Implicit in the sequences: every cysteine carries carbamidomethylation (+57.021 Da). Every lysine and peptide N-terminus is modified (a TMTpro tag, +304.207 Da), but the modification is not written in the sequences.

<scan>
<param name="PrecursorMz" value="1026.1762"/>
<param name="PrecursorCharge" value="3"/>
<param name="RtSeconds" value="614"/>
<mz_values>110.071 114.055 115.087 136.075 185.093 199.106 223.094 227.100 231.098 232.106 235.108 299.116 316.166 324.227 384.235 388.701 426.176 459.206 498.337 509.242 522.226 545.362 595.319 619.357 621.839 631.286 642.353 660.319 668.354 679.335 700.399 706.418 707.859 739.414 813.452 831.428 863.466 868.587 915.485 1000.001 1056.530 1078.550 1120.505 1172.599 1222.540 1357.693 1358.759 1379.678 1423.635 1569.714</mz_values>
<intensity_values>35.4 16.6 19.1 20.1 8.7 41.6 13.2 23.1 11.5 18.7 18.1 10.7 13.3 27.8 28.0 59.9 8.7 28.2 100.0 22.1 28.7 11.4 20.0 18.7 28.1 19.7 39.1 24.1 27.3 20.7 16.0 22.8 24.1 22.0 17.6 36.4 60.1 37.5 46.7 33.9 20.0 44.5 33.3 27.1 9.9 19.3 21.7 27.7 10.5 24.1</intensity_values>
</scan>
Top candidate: IQGMEHLEN(+0.98)GPSVSVDYNTSDPLIR
Estimated confidence: 90%
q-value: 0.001 | From protein: Tensin-1 (TNS1, Q9HBL0) | Organism: Homo sapiens | Order not fixed by the main ion series: I1-E5, H6-E8, P11-V13, S14-D16, N18-T19, S20-D21, P22-R25
Labelled peaks: y4 at 498.337 | y6 at 700.399 | y8 at 915.485 | y9 at 1078.550 | y12 at 1379.678 | b5 at 863.466 | b8^2+ at 621.839 | b9 at 1357.693 | b9^2+ at 679.335 | b10^2+ at 707.859 | b16^2+ at 1000.001 | int(PLI) at 324.227 | immonium H at 110.071 | immonium Y at 136.075

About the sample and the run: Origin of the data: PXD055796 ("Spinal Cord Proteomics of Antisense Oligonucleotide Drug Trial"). In terms of species, the sample is from Homo sapiens. Sample conditions: run type: fraction series; material: spinal cord tissue; extract: high-pH reversed-phase peptide fraction; fraction: 56. Proteins were proteolysed with trypsin. The peptide ions were fragmented by HCD; the mass spectrometer was Orbitrap Astral.